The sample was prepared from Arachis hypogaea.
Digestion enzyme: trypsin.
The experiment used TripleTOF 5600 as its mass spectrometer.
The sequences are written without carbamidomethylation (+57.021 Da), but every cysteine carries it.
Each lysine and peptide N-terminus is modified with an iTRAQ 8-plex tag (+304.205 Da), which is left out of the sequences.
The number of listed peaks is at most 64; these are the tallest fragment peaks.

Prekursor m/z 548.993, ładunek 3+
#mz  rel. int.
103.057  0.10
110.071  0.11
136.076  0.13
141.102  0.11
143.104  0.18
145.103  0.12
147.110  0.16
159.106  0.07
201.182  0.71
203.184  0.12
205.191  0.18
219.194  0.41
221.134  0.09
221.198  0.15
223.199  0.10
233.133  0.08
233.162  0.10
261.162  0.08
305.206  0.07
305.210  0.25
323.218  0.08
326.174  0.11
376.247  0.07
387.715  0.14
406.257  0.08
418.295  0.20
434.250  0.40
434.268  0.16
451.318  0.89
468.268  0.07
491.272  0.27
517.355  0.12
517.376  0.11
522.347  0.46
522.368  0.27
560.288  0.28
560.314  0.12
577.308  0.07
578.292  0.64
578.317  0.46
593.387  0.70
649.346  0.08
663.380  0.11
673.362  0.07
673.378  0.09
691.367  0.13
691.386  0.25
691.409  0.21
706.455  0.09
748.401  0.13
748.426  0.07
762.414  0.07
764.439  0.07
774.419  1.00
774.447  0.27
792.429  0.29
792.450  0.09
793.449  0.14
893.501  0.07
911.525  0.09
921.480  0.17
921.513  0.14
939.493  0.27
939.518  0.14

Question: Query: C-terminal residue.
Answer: K, lysine.

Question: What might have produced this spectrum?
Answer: EGSLTFLAAK
Match probability: 99%
Runners-up: none

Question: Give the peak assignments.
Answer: 451.318 = y1, 522.347 = y2, 593.387 = y3, 434.250 = b1, 491.272 = b2, 578.317 = b3, 691.386 = b4, 792.450 = b5, 939.518 = b6, 560.288 = b3-18, 673.378 = b4-18, 774.419 = b5-18, 921.513 = b6-18, 406.257 = a1, 764.439 = a5, 305.210 = whole tag

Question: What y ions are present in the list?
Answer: y1, y2 and y3.

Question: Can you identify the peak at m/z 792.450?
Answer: m/z 792.450 = b5; the first 5 residues (EGSLT), charge 1+.

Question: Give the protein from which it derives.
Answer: Aspartic proteinase (Ahy_B06g080879, A0A444YJE1), residues 190 to 199; number of other genes with the same peptide: 1.